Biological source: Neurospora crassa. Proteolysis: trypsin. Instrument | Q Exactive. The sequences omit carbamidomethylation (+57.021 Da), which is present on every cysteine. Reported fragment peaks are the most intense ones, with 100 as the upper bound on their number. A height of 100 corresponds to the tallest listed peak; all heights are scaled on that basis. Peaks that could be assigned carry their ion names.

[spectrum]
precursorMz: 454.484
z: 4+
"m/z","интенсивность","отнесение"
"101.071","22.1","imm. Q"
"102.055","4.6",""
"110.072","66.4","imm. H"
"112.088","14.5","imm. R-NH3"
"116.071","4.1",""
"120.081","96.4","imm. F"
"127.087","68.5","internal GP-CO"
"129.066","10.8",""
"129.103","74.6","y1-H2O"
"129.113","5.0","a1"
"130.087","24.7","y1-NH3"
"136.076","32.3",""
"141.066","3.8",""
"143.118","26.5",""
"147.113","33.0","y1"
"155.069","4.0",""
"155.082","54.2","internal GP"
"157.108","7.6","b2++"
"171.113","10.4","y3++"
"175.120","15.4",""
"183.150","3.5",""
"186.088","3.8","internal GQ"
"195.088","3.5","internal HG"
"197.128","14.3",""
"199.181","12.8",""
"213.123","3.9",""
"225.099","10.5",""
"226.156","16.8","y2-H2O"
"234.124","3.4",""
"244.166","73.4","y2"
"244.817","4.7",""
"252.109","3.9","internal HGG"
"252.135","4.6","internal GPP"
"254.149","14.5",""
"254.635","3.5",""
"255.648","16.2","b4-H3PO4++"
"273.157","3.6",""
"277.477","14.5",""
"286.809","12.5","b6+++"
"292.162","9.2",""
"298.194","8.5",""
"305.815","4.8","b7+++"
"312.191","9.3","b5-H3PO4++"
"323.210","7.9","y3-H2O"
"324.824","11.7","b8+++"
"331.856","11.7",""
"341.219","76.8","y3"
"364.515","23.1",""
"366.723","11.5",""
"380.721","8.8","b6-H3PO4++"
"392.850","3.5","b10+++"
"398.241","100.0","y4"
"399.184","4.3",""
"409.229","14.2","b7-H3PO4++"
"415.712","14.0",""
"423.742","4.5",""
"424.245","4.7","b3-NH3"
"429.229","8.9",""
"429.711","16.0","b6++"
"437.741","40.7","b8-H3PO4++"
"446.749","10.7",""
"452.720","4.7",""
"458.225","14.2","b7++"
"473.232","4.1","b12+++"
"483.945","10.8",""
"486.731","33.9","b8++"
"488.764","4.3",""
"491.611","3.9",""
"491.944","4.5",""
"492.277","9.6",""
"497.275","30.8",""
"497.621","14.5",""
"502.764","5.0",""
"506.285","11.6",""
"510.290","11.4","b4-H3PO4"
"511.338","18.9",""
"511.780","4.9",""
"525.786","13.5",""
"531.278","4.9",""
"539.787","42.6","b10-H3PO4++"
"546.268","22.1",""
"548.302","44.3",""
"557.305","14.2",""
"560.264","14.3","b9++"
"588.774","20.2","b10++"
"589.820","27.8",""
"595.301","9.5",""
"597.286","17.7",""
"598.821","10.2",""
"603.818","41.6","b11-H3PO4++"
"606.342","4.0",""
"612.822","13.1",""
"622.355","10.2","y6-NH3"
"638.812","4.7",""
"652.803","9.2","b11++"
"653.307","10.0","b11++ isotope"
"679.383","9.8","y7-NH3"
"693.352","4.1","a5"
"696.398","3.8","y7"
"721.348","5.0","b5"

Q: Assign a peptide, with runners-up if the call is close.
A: RRQS(ph)IHGGFGQLGPPK
Posterior probability: 0.99
Lower-ranked matches: n/a